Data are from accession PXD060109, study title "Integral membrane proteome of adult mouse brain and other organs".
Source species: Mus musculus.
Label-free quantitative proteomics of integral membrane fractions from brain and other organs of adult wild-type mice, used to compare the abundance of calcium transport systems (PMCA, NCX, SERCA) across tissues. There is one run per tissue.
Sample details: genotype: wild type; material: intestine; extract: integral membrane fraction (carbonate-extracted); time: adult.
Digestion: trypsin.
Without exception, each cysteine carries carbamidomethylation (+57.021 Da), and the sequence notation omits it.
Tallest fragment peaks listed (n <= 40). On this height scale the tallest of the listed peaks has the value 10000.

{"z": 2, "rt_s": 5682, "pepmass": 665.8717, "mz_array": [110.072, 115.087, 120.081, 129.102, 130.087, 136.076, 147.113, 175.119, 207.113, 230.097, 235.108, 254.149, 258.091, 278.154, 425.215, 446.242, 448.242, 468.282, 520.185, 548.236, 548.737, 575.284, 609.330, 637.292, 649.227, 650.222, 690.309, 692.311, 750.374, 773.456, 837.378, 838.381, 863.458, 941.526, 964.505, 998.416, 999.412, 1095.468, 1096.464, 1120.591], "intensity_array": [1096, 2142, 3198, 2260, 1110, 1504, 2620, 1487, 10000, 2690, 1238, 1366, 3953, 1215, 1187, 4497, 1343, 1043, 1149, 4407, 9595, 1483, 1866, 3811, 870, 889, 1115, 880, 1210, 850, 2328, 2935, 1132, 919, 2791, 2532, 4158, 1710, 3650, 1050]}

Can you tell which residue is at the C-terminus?
Arginine, written R.

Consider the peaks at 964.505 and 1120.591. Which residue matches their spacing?
Here the gap is 156.086, a match for lysine (K) with formylation with its residue mass of 156.090.

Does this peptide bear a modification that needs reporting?
Reportable modification: yes; formylation on K3.

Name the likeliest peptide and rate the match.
{"LPK[Formyl]TLIPDSYR": 0.90}

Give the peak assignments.
175.119 [y1+]; 425.215 [y3+]; 637.292 [y5+]; 750.374 [y6+]; 863.458 [y7+]; 964.505 [y8+]; 1120.591 [y9+]; 609.330 [y10++]; 468.282 [b4+]; 136.076 [Imm-Y]